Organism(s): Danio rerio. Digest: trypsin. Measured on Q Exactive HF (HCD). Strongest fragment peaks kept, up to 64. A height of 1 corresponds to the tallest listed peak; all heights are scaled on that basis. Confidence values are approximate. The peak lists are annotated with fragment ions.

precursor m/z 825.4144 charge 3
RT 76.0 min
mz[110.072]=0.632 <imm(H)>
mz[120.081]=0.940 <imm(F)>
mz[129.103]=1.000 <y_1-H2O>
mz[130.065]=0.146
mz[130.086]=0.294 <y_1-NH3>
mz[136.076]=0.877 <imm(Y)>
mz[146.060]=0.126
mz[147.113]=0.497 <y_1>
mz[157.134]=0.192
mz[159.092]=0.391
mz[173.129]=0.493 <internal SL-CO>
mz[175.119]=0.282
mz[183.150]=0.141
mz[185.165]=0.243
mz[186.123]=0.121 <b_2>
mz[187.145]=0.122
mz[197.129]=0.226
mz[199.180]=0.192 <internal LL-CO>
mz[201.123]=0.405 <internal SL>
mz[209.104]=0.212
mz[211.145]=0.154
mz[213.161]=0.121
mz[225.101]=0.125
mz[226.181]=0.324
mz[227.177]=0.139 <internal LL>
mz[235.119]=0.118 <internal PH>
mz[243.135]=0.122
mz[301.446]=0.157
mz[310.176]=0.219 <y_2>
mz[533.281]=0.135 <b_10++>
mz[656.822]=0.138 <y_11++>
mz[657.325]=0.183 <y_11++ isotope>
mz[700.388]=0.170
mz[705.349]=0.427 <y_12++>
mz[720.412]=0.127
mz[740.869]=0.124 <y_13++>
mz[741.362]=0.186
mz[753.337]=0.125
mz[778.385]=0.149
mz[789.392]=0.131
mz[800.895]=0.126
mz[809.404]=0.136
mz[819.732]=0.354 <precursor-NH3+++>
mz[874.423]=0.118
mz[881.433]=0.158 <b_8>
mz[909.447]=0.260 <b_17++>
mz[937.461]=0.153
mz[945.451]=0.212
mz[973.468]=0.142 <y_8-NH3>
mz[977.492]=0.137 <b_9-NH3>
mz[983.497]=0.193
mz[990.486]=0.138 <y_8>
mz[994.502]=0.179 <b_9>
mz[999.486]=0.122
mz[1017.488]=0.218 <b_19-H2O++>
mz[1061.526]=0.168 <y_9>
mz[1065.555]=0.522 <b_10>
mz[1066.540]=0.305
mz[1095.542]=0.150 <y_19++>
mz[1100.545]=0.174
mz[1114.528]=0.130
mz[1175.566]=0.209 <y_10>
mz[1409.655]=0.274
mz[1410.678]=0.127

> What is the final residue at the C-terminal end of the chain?
Lysine, written K.

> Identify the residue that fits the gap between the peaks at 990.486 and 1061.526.
Gap of 71.040 observed, consistent with residue mass 71.037 for alanine (A).

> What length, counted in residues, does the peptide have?
Number of residues: 22.

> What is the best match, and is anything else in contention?
KGVDAC(+57.02)HLLAPHNADFAFSLYK
Match confidence: 0.99

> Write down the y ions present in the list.
y1, y2, y8, y9, y10, y11, y12, y13 and y19.

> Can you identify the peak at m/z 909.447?
The peak at m/z 909.447 is assigned to b_17++, which represents the first 17 residues (KGVDACHLLAPHNADFA), charge 2+.